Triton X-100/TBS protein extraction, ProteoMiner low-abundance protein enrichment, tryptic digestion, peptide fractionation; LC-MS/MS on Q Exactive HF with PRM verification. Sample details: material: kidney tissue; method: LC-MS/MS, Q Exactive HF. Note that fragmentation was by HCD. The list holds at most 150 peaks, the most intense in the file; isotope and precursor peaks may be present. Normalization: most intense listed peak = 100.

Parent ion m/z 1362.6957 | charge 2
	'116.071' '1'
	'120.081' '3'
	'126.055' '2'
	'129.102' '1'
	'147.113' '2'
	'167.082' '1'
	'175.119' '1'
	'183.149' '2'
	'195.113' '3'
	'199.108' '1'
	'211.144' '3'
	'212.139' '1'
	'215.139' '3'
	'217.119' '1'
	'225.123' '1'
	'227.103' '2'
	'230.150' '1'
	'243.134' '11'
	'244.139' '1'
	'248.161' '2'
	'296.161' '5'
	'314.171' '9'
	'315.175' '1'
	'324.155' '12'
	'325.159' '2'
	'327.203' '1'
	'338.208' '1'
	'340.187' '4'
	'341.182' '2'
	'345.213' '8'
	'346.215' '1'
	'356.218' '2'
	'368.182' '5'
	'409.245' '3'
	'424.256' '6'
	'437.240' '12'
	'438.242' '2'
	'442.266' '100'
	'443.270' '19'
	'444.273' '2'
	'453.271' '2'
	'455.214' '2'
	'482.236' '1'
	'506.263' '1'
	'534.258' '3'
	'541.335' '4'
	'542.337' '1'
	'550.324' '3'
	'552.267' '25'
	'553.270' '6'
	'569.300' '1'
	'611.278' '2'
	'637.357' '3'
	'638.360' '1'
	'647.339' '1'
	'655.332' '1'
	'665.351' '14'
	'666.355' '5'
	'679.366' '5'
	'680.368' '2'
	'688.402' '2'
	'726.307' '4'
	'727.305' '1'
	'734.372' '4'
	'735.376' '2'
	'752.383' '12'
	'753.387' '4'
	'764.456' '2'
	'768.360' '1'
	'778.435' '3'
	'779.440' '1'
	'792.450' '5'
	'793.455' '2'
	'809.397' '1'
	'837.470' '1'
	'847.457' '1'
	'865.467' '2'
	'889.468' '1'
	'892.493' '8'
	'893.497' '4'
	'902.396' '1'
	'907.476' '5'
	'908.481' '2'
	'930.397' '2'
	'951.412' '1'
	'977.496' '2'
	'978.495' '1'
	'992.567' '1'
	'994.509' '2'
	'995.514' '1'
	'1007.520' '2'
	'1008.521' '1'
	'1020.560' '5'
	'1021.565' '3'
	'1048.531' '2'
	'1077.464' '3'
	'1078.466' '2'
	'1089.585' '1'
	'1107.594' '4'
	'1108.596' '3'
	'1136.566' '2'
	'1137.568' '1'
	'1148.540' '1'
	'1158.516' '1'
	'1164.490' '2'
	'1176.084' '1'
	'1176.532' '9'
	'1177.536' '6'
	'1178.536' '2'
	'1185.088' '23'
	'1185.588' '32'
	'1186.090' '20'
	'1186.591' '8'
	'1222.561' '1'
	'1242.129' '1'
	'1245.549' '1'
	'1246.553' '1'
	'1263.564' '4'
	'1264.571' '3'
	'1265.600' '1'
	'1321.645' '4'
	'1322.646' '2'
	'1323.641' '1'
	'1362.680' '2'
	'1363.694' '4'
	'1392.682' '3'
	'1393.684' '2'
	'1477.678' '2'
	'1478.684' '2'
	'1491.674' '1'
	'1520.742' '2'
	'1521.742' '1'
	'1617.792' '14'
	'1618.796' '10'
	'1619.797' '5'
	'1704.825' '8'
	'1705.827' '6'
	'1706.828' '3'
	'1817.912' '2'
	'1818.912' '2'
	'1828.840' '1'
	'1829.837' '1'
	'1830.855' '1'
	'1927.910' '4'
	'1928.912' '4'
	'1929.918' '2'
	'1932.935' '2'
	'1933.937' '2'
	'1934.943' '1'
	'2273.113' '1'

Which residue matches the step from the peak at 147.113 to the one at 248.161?
The residue matching the gap of 101.048 is threonine (T), residue mass 101.048.

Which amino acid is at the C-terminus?
Lysine, K.

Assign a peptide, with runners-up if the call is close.
1. LELPPELDISPGAAGGAEDGFFVPPTK (99%)

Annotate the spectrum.
147.11 y1, 248.16 y2, 345.21 y3, 442.27 y4, 541.34 y5, 688.40 y6, 892.49 y8, 1007.52 y9, 1136.57 y10, 1321.65 y13, 1392.68 y14, 1520.74 y16, 1617.79 y17, 809.40 y17(2+), 1704.83 y18, 1817.91 y19, 1932.94 y20, 1185.09 y24(2+), 243.13 b2, 356.22 b3, 453.27 b4, 550.32 b5, 679.37 b6, 792.45 b7, 907.48 b8, 1020.56 b9, 1107.59 b10, 129.10 y1-H2O, 230.15 y2-H2O, 327.20 y3-H2O, 424.26 y4-H2O, 1176.08 y24-H2O(2+), 225.12 b2-H2O, 338.21 b3-H2O, 889.47 b8-H2O, 1089.59 b10-H2O, 215.14 a2, 764.46 a7, 992.57 a9, 183.15 int LP-CO, 195.11 int PP, 199.11 int PT, 211.14 int LP, 227.10 int PE, 296.16 int PPT, 324.16 int PPE, 340.19 int ELP, 437.24 int ELPP, 455.21 int PELD, 552.27 int PPELD, 655.33 int PELDIS, 665.35 int PPELDI, 120.08 imm F, 244.14 b2+i, 325.16 int PPE+i, 346.22 y3+i, 438.24 int ELPP+i, 443.27 y4+i, 444.27 y4+2i, 542.34 y5+i, 553.27 int PPELD+i, 666.36 int PPELDI+i, 680.37 b6+i, 793.46 b7+i, 893.50 y8+i, 908.48 b8+i, 1008.52 y9+i, 1021.57 b9+i, 1108.60 b10+i, 1137.57 y10+i, 1185.59 y24(2+)+i, 1186.09 y24(2+)+2i, 1186.59 y24(2+)+3i, 1322.65 y13+i, 1323.64 y13+2i, 1393.68 y14+i, 1521.74 y16+i, 1618.80 y17+i, 1619.80 y17+2i, 1705.83 y18+i, 1706.83 y18+2i, 1818.91 y19+i, 1933.94 y20+i, 1934.94 y20+2i

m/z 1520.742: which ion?
m/z: 1520.742 | Ion: y16 | Description: the last 16 residues (GAAGGAEDGFFVPPTK), charge 1+